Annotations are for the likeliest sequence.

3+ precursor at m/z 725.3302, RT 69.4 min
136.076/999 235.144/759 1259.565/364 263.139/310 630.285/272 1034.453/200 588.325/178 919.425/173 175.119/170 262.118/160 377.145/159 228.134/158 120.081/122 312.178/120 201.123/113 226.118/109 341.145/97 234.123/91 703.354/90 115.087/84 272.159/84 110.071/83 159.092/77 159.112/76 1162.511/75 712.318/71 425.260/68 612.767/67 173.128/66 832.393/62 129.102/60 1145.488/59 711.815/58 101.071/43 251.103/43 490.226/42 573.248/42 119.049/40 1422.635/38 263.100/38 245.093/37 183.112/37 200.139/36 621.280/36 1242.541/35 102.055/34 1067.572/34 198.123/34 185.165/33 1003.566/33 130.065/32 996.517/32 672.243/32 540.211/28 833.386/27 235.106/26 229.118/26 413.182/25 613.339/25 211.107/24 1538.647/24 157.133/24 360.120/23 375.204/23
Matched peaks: imm(Q) 101.071; imm(E) 102.055; imm(H) 110.071; imm(F) 120.081; imm(Y) 136.076; y1 175.119; internal PQ-CO 198.123; internal IN-CO 200.139; internal PQ 226.118; internal IN 228.134; internal NF-CO 234.123; a2 235.144; internal NF 262.118; b2 263.139; y2 312.178; internal PQN(deam) 341.145; internal INF 375.204; internal NFD 377.145; y3 425.260; internal INFD 490.226; internal NFDY 540.211; y9-NH3++ 573.248; y4 588.325; y10-H2O++ 621.280; y10++ 630.285; internal PQN(deam)SED 672.243; y5 703.354; y11++ 711.815; y11++ isotope 712.318; y6 832.393; y7 919.425; y8 1034.453; y9-NH3 1145.488; y9 1162.511; y10-NH3 1242.541; y10 1259.565; y11 1422.635
Top hit: YVINFDYPQN(deam)SEDYIHR
How sure: 0.99
Not ruled out: none found
Mods: deamidation on N10
Molecular formula: C99H136N24O32
Monoisotopic mass: 2172.9752 Da
Precursor error: -3.0 ppm
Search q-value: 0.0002
From protein: ATP-dependent RNA helicase p62 (Rm62, P19109)
Organism: Drosophila melanogaster
Precursor neutral mass: 2172.969 Da
Stretches of unproven order: Y1-V2, I3-D6

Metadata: Organism: Drosophila melanogaster. Protease used: trypsin. Run on Q Exactive, fragmented with HCD.